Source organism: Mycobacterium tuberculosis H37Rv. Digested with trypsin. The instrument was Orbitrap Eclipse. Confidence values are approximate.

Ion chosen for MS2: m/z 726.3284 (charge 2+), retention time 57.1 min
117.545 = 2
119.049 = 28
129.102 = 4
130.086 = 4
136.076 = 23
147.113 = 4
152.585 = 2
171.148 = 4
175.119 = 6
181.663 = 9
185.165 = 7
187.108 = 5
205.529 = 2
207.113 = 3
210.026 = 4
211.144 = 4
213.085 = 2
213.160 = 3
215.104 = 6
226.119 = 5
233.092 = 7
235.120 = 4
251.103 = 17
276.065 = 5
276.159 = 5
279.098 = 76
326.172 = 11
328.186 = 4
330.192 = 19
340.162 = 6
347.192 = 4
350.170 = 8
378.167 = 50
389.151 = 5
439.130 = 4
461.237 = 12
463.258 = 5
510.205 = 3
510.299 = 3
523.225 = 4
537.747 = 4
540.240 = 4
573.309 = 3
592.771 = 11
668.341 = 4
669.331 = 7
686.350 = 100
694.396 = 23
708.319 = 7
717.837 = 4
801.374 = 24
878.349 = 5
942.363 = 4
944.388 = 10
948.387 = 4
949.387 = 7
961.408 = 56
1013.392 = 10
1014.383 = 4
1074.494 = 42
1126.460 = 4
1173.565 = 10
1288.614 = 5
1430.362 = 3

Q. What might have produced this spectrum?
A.
* YDVLC[+57.0215]DPQNAEK [very strong]

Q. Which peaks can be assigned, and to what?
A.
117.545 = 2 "none"
119.049 = 28 "none"
129.102 = 4 "y1-H2O+"
130.086 = 4 "y1-NH3+"
136.076 = 23 "immonium Y"
147.113 = 4 "y1+"
152.585 = 2 "none"
171.148 = 4 "none"
175.119 = 6 "none"
181.663 = 9 "none"
185.165 = 7 "int. VL-CO"
187.108 = 5 "int. DV-CO"
205.529 = 2 "none"
207.113 = 3 "none"
210.026 = 4 "none"
211.144 = 4 "none"
213.085 = 2 "none"
213.160 = 3 "int. VL"
215.104 = 6 "int. DV"
226.119 = 5 "int. PQ"
233.092 = 7 "none"
235.120 = 4 "none"
251.103 = 17 "a2+"
276.065 = 5 "int. C[+57.0215]D"
276.159 = 5 "y2+"
279.098 = 76 "b2+"
326.172 = 11 "none"
328.186 = 4 "int. DVL"
330.192 = 19 "none"
340.162 = 6 "int. PQN"
347.192 = 4 "y3+"
350.170 = 8 "a3+"
378.167 = 50 "b3+"
389.151 = 5 "int. LC[+57.0215]D"
439.130 = 4 "none"
461.237 = 12 "y4+"
463.258 = 5 "none"
510.205 = 3 "none"
510.299 = 3 "none"
523.225 = 4 "none"
537.747 = 4 "y9++"
540.240 = 4 "int. PQNAE"
573.309 = 3 "none"
592.771 = 11 "none"
668.341 = 4 "y6-H2O+"
669.331 = 7 "y6-NH3+"
686.350 = 100 "y6+"
694.396 = 23 "none"
708.319 = 7 "none"
717.837 = 4 "none"
801.374 = 24 "y7+"
878.349 = 5 "none"
942.363 = 4 "none"
944.388 = 10 "y8-NH3+"
948.387 = 4 "none"
949.387 = 7 "none"
961.408 = 56 "y8+"
1013.392 = 10 "none"
1014.383 = 4 "none"
1074.494 = 42 "y9+"
1126.460 = 4 "none"
1173.565 = 10 "y10+"
1288.614 = 5 "none"
1430.362 = 3 "none"

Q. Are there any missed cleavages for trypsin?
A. Zero missed sites.

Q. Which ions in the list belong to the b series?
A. b2 and b3.

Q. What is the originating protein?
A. Probable transmembrane protein (Rv1234, O50451), residues 154 to 165.

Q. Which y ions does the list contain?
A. y1, y2, y3, y4, y6, y7, y8, y9 and y10.